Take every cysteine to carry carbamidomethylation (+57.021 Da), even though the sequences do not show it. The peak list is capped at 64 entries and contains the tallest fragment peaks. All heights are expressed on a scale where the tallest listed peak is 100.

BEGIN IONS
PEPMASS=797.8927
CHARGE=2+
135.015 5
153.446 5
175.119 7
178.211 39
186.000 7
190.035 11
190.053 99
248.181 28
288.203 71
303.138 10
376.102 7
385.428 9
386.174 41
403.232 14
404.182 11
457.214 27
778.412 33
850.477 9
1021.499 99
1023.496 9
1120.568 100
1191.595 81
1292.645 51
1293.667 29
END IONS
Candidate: (ac)-M(ox)ITAVNEFLDDLR
Assignment confidence: almost certain
Modified residues: acetylation on the N-terminus and oxidation on M1; Calculated mass: 1593.7709 Da; Explained intensity: 80%; Cleavages seen: 9 of 12; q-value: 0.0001; Source protein: Juvenile hormone esterase-like isoform X1 (LOC113498447, A0A7E5W0T6); Position in protein: 1-13; Taxon: Trichoplusia ni; Measured neutral mass: 1593.771 Da
Fragment matches: y1 +R (175.119); y2 +L (288.203); y3 +D (403.232); y6 +FLD (778.412); y8 +NE (1021.499); y9 +V (1120.568); y10 +A (1191.595); y11 +T (1292.645); b1 +(ac)-M(ox) (190.053); b2 +I (303.138); b3 +T (404.182); b3-H2O (386.174); b4-H2O (457.214)

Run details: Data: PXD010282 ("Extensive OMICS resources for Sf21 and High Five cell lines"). Species in the dataset: Spodoptera frugiperda and Trichoplusia ni. Conditions of this sample: strain: High Five; material: cells; extract: tryptic peptides, high pH reversed-phase prefractionated; method: MaxQuant Andromeda peak list, HCD FTMS. The protein sample was treated with trypsin for digestion. The peak lists were processed by MaxQuant, which moves fragments of known charge to their 1+ m/z.